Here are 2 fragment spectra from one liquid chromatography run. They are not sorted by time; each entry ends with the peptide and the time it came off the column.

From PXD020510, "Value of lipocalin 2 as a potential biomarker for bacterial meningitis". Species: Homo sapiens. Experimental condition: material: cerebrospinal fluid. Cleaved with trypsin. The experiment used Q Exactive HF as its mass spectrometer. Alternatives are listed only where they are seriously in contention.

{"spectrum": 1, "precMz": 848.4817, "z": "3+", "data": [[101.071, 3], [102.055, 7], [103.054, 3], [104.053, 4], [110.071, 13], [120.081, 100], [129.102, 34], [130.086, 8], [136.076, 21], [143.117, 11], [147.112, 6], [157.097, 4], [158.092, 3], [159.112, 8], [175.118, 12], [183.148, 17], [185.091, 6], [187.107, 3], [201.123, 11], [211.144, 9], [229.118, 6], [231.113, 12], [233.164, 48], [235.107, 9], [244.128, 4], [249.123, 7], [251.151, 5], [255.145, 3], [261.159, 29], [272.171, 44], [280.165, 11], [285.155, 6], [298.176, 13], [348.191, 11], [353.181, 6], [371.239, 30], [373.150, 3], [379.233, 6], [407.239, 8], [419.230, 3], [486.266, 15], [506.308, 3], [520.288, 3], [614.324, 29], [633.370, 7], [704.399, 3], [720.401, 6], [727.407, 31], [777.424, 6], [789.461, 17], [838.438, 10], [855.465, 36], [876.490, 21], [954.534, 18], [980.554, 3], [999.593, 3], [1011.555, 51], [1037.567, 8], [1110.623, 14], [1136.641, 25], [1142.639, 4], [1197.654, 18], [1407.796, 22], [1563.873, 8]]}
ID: LFSPSVVHLGVPLSVGVQLQDVPR (0.99)
Fragment annotation: 120.081 [F immonium]; 1011.555 [y9+]; 233.164 [a2+]; 272.171 [y2+]; 855.465 [y7+]; 129.102 [int(GV-CO)]; 727.407 [y6+]; 371.239 [y3+]; 614.324 [y5+]; 261.159 [b2+]; 1136.641 [b11+]; 1407.796 [y13+]; 954.534 [y8+]; 1197.654 [y11+]; 183.148 [int(PL-CO)]; 486.266 [y4+]; 1110.623 [y10+]; 110.071 [H immonium]; 298.176 [int(PLS)]; 175.118 [y1+]; 201.123 [int(LS)]; 280.165 [int(PLS-H2O)]; 348.191 [b3+]; 838.438 [y7-NH3+]; 235.107 [int(FS)]; 211.144 [int(PL)]; 1037.567 [b10+]; 407.239 [int(VHLG)]; 159.112 [int(SV-CO)]; 1563.873 [y15+]; 633.370 [int(PSVVHL)]; 285.155 [int(GVQ)]; 185.091 [int(SP)]; 251.151 [int(HL)]; 244.128 [int(SVG)]; 157.097 [int(GV)]; 255.145 [y2-NH3+]; 101.071 [Q immonium]; 704.399 [y13++]; 520.288 [int(PSVVH)]; 187.107 [int(SV)]; 158.092 [y1-NH3+]; 980.554 [b9+]; 419.230 [y7-H2O++]
RT: 62.7 min

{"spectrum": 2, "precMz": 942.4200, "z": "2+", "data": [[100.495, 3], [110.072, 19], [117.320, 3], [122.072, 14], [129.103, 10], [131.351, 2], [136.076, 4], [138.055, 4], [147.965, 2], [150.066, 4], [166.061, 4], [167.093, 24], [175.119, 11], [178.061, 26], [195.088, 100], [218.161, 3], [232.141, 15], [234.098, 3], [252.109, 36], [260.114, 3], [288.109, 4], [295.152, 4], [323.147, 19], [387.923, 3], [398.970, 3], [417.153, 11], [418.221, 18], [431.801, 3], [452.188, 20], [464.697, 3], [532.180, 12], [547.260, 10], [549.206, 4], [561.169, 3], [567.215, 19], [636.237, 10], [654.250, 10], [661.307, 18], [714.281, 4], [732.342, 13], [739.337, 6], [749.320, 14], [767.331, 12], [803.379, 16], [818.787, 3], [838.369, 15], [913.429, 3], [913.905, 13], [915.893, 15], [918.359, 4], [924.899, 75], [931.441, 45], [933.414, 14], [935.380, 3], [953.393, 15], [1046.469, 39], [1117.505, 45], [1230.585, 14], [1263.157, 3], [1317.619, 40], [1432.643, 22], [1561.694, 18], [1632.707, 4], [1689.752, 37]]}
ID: GHGAEDSLADQAANEWGR (0.99)
Fragment annotation: 195.088 [b2+]; 931.441 [y8+]; 1117.505 [y10+]; 1317.619 [y12+]; 1046.469 [y9+]; 1689.752 [y16+]; 252.109 [b3+]; 167.093 [a2+]; 1432.643 [y13+]; 452.188 [b5+]; 567.215 [b6+]; 110.072 [H immonium]; 323.147 [b4+]; 661.307 [y5+]; 418.221 [y3+]; 1561.694 [y14+]; 803.379 [y7+]; 838.369 [b9+]; 953.393 [b10+]; 232.141 [y2+]; 1230.585 [y11+]; 933.414 [prec-H2O++]; 749.320 [b8-H2O+]; 732.342 [y6+]; 913.905 [y17++]; 767.331 [b8+]; 175.119 [y1+]; 654.250 [b7+]; 547.260 [y4+]; 636.237 [b7-H2O+]; 739.337 [a8+]; 1632.707 [y15+]; 549.206 [b6-H2O+]; 295.152 [a4+]; 234.098 [b3-H2O+]; 913.429 [y8-H2O+]; 935.380 [b10-H2O+]
RT: 39.1 min